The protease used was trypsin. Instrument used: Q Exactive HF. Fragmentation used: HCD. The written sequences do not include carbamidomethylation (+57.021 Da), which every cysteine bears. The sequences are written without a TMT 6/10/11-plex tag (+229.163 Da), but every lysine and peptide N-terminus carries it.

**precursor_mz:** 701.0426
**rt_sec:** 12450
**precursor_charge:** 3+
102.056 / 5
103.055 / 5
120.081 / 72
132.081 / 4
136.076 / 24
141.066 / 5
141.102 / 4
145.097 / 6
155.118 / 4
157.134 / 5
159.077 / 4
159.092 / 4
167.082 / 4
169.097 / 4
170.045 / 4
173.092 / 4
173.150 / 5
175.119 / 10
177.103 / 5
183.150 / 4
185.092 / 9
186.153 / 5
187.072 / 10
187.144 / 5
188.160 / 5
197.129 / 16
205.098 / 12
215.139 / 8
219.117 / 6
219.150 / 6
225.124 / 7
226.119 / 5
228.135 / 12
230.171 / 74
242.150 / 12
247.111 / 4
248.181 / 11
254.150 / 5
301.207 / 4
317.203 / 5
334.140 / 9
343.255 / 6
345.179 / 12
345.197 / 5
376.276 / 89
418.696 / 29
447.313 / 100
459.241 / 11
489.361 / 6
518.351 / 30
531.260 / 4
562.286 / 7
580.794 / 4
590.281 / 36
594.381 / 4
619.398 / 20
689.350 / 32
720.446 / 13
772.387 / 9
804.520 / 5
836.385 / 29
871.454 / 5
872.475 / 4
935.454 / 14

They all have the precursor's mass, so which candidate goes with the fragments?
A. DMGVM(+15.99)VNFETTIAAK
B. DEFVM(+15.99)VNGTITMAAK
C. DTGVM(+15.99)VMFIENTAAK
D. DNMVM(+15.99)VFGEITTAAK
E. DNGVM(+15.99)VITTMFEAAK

D, i.e. DNMVM(+15.99)VFGEITTAAK.

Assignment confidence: 99%
Peak labels: {"447.313": "y2", "376.276": "y1", "230.171": "intact tag", "120.081": "imm(F)", "590.281": "b3", "689.350": "b4", "518.351": "y3", "836.385": "b5", "619.398": "y4", "197.129": "int. IT-H2O", "935.454": "b6", "720.446": "y5", "205.098": "int. FG", "345.179": "int. TTAA", "459.241": "b2", "187.072": "int. GE", "772.387": "b5-CH4SO", "334.140": "int. FGE", "215.139": "int. IT", "562.286": "a3", "145.097": "int. TA-CO", "219.117": "int. VM(+15.99)-CO", "317.203": "a1", "102.056": "imm(E)", "345.197": "b1", "187.144": "int. IT-CO", "177.103": "int. FG-CO", "871.454": "b6-CH4SO", "159.077": "int. GE-CO", "173.092": "int. TA", "247.111": "int. VM(+15.99)"}